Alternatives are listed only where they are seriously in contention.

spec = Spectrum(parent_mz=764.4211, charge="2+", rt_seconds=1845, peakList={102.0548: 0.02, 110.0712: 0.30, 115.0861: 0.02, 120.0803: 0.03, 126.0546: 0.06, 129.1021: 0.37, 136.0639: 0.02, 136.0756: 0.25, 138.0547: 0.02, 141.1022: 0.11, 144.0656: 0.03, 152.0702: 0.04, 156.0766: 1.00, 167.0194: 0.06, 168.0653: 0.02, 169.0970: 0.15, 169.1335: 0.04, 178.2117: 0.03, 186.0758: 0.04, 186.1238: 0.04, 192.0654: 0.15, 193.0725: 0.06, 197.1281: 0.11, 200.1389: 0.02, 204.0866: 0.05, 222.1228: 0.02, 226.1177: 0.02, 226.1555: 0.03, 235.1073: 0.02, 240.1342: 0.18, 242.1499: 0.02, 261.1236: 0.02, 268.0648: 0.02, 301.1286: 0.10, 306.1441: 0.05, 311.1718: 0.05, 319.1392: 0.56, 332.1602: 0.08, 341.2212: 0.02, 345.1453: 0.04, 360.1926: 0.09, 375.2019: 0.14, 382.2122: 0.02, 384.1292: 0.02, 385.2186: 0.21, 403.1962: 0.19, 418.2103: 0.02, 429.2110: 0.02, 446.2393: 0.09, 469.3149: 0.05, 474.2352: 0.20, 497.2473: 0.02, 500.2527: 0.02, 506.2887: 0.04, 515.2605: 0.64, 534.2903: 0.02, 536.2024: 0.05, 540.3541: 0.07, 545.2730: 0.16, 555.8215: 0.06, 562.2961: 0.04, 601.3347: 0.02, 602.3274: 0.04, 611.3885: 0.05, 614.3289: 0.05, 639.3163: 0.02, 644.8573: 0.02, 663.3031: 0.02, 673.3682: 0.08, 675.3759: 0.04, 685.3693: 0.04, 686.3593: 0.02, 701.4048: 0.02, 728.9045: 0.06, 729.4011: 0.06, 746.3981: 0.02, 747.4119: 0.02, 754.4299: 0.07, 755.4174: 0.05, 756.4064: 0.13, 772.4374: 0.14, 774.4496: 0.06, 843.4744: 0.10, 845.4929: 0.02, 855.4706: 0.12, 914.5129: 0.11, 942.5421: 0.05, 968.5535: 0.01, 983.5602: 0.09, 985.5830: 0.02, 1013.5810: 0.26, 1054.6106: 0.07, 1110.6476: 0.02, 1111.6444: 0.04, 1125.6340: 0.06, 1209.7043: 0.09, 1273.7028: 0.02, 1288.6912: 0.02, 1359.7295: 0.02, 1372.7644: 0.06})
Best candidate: APAYAAKVAAVPVYH (confident)
Formula: C73H110N18O18
Precursor error: +2.0 ppm
Explained intensity: 74%
Bond coverage: 14 of 14
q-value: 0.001
From protein: Cuticle protein 7-like (LOC103519424, A0A1S3DIR9)
Location: 179-193
Species: Diaphorina citri
Precursor neutral mass: 1526.828 Da
Assigned peaks: {"y1": 156.0766, "y4": 515.2605, "y2": 319.1392, "imm H": 110.0712, "b11": 1013.5810, "imm Y": 136.0756, "b5": 474.2352, "b4": 403.1962, "b3": 240.1342, "b6": 545.2730, "b2": 169.0970, "b8": 772.4374, "a4": 375.2019, "y7": 756.4064, "y8": 855.4706, "a2": 141.1022, "b10": 914.5129, "internal-VP": 197.1281, "b9": 843.4744, "y2-H2O": 301.1286, "internal-PVY": 360.1926, "b13": 1209.7043, "y9": 983.5602, "a5": 446.2393, "b7": 673.3682, "internal-PAY": 332.1602, "y10": 1054.6106, "b8-H2O": 754.4299, "y14 2+ iso1": 729.4011, "b12 2+": 555.8215, "b14": 1372.7644, "y14 2+": 728.9045, "y11": 1125.6340, "precursor-H2O 2+": 755.4174, "y5": 614.3289, "internal-AYA": 306.1441, "y6": 685.3693, "internal-PAYAAK": 602.3274, "internal-VP-CO": 169.1335, "y12 2+": 644.8573, "y3": 418.2103, "internal-AK": 200.1389, "internal-VAAV": 341.2212, "b3-H2O": 222.1228, "b12": 1110.6476, "internal-VAA": 242.1499, "y12": 1288.6912, "internal-AY": 235.1073, "y13": 1359.7295, "a11": 985.5830}

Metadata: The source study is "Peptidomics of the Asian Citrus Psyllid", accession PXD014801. Origin (species): Diaphorina citri. Peptides analyzed as is, no protease digest. Instrument used: Orbitrap Fusion Lumos.